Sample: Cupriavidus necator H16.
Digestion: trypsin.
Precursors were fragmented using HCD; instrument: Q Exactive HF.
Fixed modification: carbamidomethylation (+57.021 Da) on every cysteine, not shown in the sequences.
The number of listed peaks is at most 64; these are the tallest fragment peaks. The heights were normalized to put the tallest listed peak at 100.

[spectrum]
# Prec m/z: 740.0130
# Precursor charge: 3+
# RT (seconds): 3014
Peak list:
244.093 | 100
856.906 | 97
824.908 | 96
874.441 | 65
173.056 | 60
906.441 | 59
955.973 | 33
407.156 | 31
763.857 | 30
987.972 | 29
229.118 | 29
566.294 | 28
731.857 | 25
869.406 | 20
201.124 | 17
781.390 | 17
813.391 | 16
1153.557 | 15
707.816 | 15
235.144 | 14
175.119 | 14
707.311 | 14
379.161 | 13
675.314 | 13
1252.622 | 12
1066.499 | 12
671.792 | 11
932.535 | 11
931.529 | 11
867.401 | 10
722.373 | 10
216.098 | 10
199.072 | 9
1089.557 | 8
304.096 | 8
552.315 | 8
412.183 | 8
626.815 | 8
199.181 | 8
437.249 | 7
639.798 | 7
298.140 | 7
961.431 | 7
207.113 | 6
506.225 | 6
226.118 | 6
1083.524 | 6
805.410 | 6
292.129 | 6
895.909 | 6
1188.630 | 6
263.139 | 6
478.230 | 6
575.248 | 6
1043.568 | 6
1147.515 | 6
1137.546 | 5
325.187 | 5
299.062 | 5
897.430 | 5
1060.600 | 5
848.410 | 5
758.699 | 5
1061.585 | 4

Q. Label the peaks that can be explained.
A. 175.119 y1+ +R; 437.249 y3+ +YV; 566.294 y4+ +E; 867.401 y6+ +WD; 671.792 y10++; 707.311 y11++ +A; 763.857 y12++ +I; 813.391 y13++ +V; 856.906 y14++ +S; 906.441 y15++ +V; 987.972 y16++ +Y; 173.056 b2+ +DG; 244.093 b3+ +A; 407.156 b4+ +Y; 506.225 b5+ +V; 805.410 b8+ +SVI; 639.798 y10-CH4SO++; 675.314 y11-CH4SO++; 731.857 y12-CH4SO++; 781.390 y13-CH4SO++; 824.908 y14-CH4SO++; 874.441 y15-CH4SO++; 897.430 y15-H2O++; 955.973 y16-CH4SO++; 575.248 b6-H2O+; 216.098 a3+; 379.161 a4+; 478.230 a5+; 235.144 internal-YV-CO; 263.139 internal-YV; 292.129 internal-GAY; 707.816 y11++ iso1

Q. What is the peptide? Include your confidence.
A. DGAYVSVIAGM(+15.99)RDWDEYVR - 0.99

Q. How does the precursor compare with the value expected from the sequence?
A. The error is +0.5 ppm relative to the theoretical m/z of 740.0126.

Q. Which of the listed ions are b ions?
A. b2, b3, b4, b5 and b8.